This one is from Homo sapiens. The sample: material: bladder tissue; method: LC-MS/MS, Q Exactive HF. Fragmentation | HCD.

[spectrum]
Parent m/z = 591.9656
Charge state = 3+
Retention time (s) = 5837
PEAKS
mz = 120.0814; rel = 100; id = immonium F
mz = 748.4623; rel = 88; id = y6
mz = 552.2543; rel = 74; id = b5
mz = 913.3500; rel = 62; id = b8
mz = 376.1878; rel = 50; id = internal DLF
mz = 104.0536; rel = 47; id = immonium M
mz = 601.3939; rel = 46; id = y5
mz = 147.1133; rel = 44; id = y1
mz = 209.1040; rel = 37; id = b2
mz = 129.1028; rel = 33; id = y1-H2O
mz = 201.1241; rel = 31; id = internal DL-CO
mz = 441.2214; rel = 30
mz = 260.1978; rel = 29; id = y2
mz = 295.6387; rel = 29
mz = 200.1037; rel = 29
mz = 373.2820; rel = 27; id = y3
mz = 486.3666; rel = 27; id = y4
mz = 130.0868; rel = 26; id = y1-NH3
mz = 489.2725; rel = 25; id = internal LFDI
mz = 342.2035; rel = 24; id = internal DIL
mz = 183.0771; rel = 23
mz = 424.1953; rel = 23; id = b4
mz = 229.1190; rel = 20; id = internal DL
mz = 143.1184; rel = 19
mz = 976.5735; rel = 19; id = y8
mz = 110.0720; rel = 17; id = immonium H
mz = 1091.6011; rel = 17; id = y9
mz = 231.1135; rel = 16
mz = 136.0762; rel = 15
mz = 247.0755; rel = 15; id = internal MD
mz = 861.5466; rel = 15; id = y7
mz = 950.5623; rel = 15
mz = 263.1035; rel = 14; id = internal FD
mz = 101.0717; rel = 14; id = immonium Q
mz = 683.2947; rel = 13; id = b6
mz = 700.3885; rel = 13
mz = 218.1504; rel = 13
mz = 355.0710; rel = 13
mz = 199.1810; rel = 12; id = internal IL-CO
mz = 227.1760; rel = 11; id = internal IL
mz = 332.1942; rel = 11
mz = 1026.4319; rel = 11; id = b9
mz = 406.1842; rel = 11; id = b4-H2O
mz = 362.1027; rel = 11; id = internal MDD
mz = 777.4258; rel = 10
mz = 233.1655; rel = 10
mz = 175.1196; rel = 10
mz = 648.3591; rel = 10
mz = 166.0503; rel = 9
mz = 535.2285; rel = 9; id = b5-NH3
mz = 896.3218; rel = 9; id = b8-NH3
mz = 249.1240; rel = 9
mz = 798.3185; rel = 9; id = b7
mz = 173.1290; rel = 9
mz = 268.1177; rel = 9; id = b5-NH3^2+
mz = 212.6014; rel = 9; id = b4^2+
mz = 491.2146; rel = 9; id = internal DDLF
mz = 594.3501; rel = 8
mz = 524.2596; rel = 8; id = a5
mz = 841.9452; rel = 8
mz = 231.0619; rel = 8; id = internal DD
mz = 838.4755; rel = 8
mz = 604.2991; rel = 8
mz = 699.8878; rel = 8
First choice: AHSQQMDDLFDILIK
Certainty: firm
Precursor error: -1.0 ppm; Share of listed intensity explained: 76%; Backbone bonds with an ion: 12 of 14; Protein: Myocardin-related transcription factor B (MRTFB, Q9ULH7); Position in protein: 894-908; Organism: Homo sapiens; Measured neutral mass: 1772.875 Da